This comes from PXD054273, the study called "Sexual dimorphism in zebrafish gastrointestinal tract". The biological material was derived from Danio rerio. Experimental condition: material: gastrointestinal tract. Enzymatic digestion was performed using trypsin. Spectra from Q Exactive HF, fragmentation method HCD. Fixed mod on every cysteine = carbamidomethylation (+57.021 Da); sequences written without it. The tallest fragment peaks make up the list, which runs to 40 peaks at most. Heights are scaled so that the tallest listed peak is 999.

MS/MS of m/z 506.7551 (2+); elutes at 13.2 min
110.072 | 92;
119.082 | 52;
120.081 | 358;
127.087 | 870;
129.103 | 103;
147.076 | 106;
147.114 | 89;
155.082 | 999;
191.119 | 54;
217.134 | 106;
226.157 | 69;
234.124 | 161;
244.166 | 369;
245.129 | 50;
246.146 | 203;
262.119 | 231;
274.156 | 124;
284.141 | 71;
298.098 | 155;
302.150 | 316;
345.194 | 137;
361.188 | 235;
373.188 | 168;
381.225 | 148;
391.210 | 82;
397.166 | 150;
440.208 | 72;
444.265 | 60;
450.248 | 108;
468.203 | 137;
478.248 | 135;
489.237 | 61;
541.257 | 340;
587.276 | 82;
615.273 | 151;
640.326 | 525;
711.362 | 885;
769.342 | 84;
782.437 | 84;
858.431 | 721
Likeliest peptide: GPFAVCHPK, 99%
Calculated monoisotopic mass: 1011.4960 Da; Cleavages seen: 8 of 8; Protein match: Zonadhesin, like isoform X1 (zanl, A0AC58FX22)
Identified fragments:
ion	m/z
y1	147.114
y2	244.166
y3	381.225
y4	541.257
y5	640.326
y6	711.362
y7	858.431
y8 2+	478.248
b2	155.082
b3	302.150
b4	373.188
b7	769.342
y1-H2O	129.103
y2-H2O	226.157
b3-H2O	284.141
a2	127.087
a3	274.156
a4	345.194
int. PF-CO	217.134
int. PF	245.129
int. CH	298.098
int. VCH	397.166
int. AVCH	468.203
immonium H	110.072
immonium F	120.081